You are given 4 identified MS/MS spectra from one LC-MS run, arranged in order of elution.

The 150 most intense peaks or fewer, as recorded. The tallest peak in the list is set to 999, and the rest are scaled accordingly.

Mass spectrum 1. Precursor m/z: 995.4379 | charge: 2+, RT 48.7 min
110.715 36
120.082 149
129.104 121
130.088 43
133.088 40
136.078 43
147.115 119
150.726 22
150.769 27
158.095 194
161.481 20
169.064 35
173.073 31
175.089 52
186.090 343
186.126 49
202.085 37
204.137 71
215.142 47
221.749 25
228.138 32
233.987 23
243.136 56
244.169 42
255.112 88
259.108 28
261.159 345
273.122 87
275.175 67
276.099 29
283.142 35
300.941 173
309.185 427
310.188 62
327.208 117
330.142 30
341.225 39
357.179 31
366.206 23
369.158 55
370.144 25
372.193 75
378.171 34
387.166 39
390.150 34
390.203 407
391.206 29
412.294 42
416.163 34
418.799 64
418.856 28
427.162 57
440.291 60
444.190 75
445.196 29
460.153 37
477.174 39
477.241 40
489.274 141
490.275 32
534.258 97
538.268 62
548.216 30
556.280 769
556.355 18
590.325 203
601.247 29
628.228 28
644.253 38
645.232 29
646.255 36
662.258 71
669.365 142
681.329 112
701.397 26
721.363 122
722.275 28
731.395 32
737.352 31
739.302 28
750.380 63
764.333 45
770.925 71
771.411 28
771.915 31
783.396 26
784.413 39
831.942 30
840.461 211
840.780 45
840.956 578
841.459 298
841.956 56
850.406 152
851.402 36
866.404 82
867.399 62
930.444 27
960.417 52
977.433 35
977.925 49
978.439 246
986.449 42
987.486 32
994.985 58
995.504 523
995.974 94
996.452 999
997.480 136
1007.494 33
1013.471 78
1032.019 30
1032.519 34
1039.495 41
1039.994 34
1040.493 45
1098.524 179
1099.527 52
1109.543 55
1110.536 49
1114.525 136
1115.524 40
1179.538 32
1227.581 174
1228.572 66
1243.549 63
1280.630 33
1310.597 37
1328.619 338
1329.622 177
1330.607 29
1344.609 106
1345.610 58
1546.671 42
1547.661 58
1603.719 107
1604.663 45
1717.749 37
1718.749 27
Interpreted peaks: 120.082 -> immonium F | 129.104 -> y1-H2O | 130.088 -> y1-NH3 | 147.115 -> y1 | 158.095 -> a2 | 169.064 -> b2-NH3 | 186.090 -> b2 | 186.126 -> y2-H2O | 204.137 -> y2 | 255.112 -> b3-H2O | 259.108 -> int SNG | 261.159 -> y3 | 273.122 -> b3 | 330.142 -> int ASNG | 369.158 -> b4-H2O | 370.144 -> b4-NH3 | 372.193 -> y4-H2O | 378.171 -> int ETF | 387.166 -> b4 | 390.203 -> y4 | 391.206 -> y4 13C | 427.162 -> b5-NH3 | 444.190 -> b5 | 445.196 -> b5 13C | 489.274 -> y5 | 490.275 -> y5 13C | 590.325 -> y6 | 646.255 -> b6 | 737.352 -> y7 | 866.404 -> y8 | 986.449 -> prec-H2O 2+ | 1013.471 -> y9 | 1114.525 -> y10 | 1115.524 -> y10 13C | 1243.549 -> y11 | 1344.609 -> y12 | 1345.610 -> y12 13C | 1546.671 -> y13 | 1547.661 -> y13 13C | 1603.719 -> y14 | 1717.749 -> y15 | 1718.749 -> y15 13C
Hits:
1. NASNGW[Oxidation]TETFEM[Oxidation]TVEGGK 0.90
Mods: oxidation on W6 and oxidation on M12
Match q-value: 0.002
Measured neutral mass: 1988.861 Da

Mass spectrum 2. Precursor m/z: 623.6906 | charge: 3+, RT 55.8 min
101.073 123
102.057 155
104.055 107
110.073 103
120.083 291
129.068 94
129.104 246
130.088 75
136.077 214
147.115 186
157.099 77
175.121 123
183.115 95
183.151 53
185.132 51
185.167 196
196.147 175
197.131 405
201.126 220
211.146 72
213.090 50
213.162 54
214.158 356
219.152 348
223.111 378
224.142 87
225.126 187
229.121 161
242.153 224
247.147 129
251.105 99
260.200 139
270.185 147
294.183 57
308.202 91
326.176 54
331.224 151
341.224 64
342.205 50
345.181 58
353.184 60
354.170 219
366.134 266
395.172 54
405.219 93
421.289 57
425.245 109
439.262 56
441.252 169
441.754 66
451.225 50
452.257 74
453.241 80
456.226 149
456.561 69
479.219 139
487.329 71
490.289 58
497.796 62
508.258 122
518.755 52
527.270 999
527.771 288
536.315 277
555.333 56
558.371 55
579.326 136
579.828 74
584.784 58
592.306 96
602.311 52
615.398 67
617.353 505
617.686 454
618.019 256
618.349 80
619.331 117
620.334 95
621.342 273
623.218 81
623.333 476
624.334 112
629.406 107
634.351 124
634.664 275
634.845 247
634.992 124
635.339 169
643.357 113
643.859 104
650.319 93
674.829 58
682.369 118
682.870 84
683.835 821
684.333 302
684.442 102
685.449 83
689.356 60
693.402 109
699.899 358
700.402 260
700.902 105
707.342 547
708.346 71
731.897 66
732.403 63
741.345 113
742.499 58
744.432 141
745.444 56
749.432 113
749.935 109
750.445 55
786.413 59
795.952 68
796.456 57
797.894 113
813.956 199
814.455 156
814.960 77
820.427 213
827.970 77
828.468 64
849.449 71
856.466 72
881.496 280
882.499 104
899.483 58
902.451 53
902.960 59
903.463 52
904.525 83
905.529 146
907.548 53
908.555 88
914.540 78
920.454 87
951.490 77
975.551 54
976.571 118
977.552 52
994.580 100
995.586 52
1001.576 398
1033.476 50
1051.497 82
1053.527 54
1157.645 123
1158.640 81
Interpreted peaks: 101.073 -> a1 | 102.057 -> immonium E | 110.073 -> immonium H | 129.104 -> y1-H2O | 130.088 -> y1-NH3 | 136.077 -> immonium Y | 147.115 -> y1 | 214.158 -> a2 | 224.142 -> b2-H2O | 225.126 -> b2-NH3 | 242.153 -> b2 | 260.200 -> y2 | 308.202 -> y5 2+ | 341.224 -> int VLQ | 342.205 -> int IEV | 353.184 -> b3-H2O | 354.170 -> b3-NH3 | 395.172 -> int HEQ | 405.219 -> int LQY | 441.252 -> y7 2+ | 441.754 -> y7 2+ 13C | 452.257 -> b4-H2O | 453.241 -> b4-NH3 | 487.329 -> y4 | 497.796 -> y8 2+ | 508.258 -> int IHEQ | 579.326 -> y9 2+ | 579.828 -> y9 2+ 13C | 617.353 -> prec-H2O 3+ | 617.686 -> prec-H2O 3+ 13C | 618.019 -> prec-H2O 3+ 13C2 | 618.349 -> prec-H2O 3+ 13C3 | 634.351 -> y10-H2O 2+ | 634.845 -> y10-NH3 2+ | 643.357 -> y10 2+ | 643.859 -> y10 2+ 13C | 682.369 -> b11-H2O 2+ | 682.870 -> b11-H2O 2+ 13C | 693.402 -> b6-H2O | 699.899 -> y11 2+ | 700.402 -> y11 2+ 13C | 700.902 -> y11 2+ 13C2 | 731.897 -> b12-H2O 2+ | 732.403 -> b12-H2O 2+ 13C | 744.432 -> y6 | 749.432 -> y12 2+ | 749.935 -> y12 2+ 13C | 813.956 -> y13 2+ | 814.455 -> y13 2+ 13C | 814.960 -> y13 2+ 13C2 | 856.466 -> b7-H2O | 881.496 -> y7 | 882.499 -> y7 13C | 976.571 -> y8-H2O | 977.552 -> y8-NH3 | 994.580 -> y8 | 995.586 -> y8 13C | 1157.645 -> y9 | 1158.640 -> y9 13C
Hits:
1. QIEVLQYIHEQVQLK with an M+1 precursor 0.99
Mods: none
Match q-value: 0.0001
Measured neutral mass: 1868.050 Da (M+1 peak)

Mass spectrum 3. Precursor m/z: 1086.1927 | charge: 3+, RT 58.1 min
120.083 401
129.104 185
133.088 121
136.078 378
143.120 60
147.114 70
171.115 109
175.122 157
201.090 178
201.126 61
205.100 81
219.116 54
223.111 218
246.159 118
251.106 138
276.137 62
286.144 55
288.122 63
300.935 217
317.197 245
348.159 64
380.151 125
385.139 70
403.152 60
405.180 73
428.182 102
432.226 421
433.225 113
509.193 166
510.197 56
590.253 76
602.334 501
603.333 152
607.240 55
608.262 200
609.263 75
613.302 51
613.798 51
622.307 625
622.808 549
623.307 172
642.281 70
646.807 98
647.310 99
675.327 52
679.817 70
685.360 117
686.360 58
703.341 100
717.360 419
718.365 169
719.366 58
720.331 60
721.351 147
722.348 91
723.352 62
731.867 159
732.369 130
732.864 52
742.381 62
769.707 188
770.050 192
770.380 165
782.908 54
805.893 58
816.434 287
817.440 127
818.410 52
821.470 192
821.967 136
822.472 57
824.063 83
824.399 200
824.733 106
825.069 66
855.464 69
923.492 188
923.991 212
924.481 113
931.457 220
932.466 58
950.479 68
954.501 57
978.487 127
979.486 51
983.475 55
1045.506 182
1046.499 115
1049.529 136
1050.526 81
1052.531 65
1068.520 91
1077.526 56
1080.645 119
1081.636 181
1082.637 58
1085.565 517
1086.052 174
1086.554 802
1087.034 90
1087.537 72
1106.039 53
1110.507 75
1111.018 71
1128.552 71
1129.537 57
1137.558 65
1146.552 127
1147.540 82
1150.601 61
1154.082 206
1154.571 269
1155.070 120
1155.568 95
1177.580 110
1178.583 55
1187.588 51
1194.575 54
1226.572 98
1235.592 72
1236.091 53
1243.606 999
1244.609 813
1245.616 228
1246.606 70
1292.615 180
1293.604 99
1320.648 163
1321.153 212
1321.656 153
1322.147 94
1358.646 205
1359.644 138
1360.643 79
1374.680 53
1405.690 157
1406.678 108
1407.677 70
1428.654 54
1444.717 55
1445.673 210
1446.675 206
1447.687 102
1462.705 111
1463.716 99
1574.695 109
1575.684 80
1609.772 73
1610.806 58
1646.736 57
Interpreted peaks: 120.083 -> immonium F | 136.078 -> immonium Y | 143.120 -> int LG-CO | 171.115 -> int LG | 175.122 -> y1 | 201.090 -> int EA | 205.100 -> int GF | 219.116 -> int FA | 223.111 -> a2 | 246.159 -> y2 | 251.106 -> b2 | 276.137 -> int GFA | 286.144 -> int DLG | 288.122 -> int AES | 317.197 -> y3 | 348.159 -> int FAE | 380.151 -> b3 | 403.152 -> int AESD | 405.180 -> int GFAE | 428.182 -> int DPTN | 432.226 -> y4 | 433.225 -> y4 13C | 509.193 -> b4 | 510.197 -> b4 13C | 590.253 -> b5-H2O | 602.334 -> y6 | 603.333 -> y6 13C | 608.262 -> b5 | 609.263 -> b5 13C | 613.302 -> y12-H2O 2+ | 613.798 -> y12-NH3 2+ | 622.307 -> y12 2+ | 622.808 -> y12 2+ 13C | 623.307 -> y12 2+ 13C2 | 642.281 -> int PTNDVD | 646.807 -> b11 2+ | 647.310 -> b11 2+ 13C | 679.817 -> y13 2+ | 717.360 -> y7 | 718.365 -> y7 13C | 719.366 -> y7 13C2 | 721.351 -> b6 | 722.348 -> b6 13C | 723.352 -> b6 13C2 | 731.867 -> b13 2+ | 732.369 -> b13 2+ 13C | 816.434 -> y8 | 817.440 -> y8 13C | 931.457 -> y9 | 932.466 -> y9 13C | 978.487 -> b8 | 979.486 -> b8 13C | 1045.506 -> y10 | 1049.529 -> b9 | 1050.526 -> b9 13C | 1128.552 -> y11-H2O | 1129.537 -> y11-NH3 | 1146.552 -> y11 | 1177.580 -> b10 | 1178.583 -> b10 13C | 1226.572 -> y12-NH3 | 1243.606 -> y12 | 1244.609 -> y12 13C | 1245.616 -> y12 13C2 | 1292.615 -> b11 | 1358.646 -> y13 | 1359.644 -> y13 13C | 1360.643 -> y13 13C2 | 1405.690 -> b12 | 1428.654 -> y14-NH3 | 1444.717 -> b13-H2O | 1445.673 -> y14 | 1446.675 -> y14 13C | 1447.687 -> y14 13C2 | 1462.705 -> b13 | 1463.716 -> b13 13C | 1574.695 -> y15 | 1609.772 -> b14
Hits:
1. SYEEVLKEAQDLGFAESDPTNDVDGIDAAR with an M+2 precursor 0.99
Mods: none
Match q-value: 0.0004
Measured neutral mass: 3255.556 Da (M+2 peak)

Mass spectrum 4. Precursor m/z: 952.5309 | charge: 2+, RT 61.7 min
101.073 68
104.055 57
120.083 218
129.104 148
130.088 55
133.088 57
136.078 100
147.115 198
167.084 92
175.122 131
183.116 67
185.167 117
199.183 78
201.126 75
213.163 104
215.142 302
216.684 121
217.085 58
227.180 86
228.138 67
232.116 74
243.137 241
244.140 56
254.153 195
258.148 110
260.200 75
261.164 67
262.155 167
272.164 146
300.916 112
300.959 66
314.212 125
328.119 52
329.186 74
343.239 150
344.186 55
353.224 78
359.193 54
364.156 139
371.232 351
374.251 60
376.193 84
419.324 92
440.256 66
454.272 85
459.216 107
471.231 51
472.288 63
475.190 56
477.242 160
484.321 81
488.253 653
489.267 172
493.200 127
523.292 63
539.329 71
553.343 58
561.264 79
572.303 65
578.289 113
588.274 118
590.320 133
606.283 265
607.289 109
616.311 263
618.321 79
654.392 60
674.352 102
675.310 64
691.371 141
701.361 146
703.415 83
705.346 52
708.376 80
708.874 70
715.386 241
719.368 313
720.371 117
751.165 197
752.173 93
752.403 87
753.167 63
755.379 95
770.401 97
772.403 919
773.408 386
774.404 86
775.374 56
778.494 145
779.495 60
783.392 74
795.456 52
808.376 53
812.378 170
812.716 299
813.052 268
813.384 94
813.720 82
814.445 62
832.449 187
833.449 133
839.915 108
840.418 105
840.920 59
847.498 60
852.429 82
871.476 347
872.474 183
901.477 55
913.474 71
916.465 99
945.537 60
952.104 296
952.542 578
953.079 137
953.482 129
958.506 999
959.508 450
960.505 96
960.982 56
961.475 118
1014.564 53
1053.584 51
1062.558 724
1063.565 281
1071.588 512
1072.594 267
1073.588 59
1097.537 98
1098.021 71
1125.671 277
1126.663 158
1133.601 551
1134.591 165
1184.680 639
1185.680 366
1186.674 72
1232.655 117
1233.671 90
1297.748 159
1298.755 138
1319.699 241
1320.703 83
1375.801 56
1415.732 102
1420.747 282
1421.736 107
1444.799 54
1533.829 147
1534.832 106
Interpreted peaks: 101.073 -> immonium Q | 120.083 -> immonium F | 175.122 -> y1 | 183.116 -> int LS-H2O | 199.183 -> int IL-CO | 201.126 -> int LS | 215.142 -> a2 | 217.085 -> int TD | 227.180 -> int IL | 228.138 -> int VQ | 243.137 -> b2 | 244.140 -> b2 13C | 261.164 -> int FI | 262.155 -> y2 | 314.212 -> int LLS | 344.186 -> b3 | 364.156 -> int TDF | 374.251 -> int FIL | 376.193 -> int DFI | 459.216 -> b4 | 471.231 -> y4-NH3 | 477.242 -> int TDFI | 488.253 -> y4 | 493.200 -> int ETDF | 578.289 -> a5 | 588.274 -> b5-H2O | 606.283 -> b5 | 607.289 -> b5 13C | 616.311 -> y5 | 691.371 -> a6 | 701.361 -> b6-H2O | 715.386 -> y6 | 719.368 -> b6 | 720.371 -> b6 13C | 755.379 -> y7-NH3 | 772.403 -> y7 | 773.408 -> y7 13C | 814.445 -> b7-H2O | 832.449 -> b7 | 833.449 -> b7 13C | 871.476 -> y8 | 872.474 -> y8 13C | 945.537 -> b8 | 958.506 -> y9 | 959.508 -> y9 13C | 960.505 -> y9 13C2 | 1014.564 -> b9-H2O | 1053.584 -> y10-H2O | 1071.588 -> y10 | 1072.594 -> y10 13C | 1073.588 -> y10 13C2 | 1184.680 -> y11 | 1185.680 -> y11 13C | 1186.674 -> y11 13C2 | 1297.748 -> y12 | 1298.755 -> y12 13C
Hits:
1. IETDFILLSVGVQPESR with an M+1 precursor 0.99
Mods: none
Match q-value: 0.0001
Measured neutral mass: 1903.047 Da (M+1 peak)

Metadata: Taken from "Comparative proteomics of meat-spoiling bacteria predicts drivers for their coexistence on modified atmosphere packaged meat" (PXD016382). Sample details: material: bacterial cells; medium: meat simulation medium; time: exponential growth phase. Protein digestion was performed with trypsin. Instrument and fragmentation method: Q Exactive HF-X, HCD.